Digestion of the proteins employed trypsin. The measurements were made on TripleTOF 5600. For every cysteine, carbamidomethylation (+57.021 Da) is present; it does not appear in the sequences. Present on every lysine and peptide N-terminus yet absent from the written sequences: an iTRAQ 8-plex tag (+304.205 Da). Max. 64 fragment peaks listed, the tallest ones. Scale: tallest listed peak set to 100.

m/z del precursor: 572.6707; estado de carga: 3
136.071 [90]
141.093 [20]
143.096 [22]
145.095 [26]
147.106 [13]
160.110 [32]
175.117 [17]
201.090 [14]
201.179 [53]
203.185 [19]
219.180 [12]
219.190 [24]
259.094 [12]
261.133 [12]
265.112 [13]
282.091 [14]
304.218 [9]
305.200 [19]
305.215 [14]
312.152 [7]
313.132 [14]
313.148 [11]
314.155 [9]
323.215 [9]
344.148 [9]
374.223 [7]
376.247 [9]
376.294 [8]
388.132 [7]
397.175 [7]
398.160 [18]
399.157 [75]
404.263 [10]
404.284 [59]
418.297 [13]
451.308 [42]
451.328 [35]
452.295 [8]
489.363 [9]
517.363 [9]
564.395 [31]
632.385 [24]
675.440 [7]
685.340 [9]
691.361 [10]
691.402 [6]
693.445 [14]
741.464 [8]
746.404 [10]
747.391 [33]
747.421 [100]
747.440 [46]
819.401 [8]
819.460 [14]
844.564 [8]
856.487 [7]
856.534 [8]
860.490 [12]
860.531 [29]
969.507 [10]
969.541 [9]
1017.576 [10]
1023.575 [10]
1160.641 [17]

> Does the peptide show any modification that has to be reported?
No, nothing to report.

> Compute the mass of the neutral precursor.
First m/z − 1.00728, then × 3: 1714.990 Da.

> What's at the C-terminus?
That is lysine (K).

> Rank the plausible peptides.
VLDDIYELK (high, 99%)

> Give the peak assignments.
747.42: b4, 404.28: b1, 564.40: y2, 632.39: b3, 693.45: y3, 860.49: b5, 1023.58: b6, 517.36: b2, 489.36: a2, 675.44: y3-H2O

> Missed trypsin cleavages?
Zero.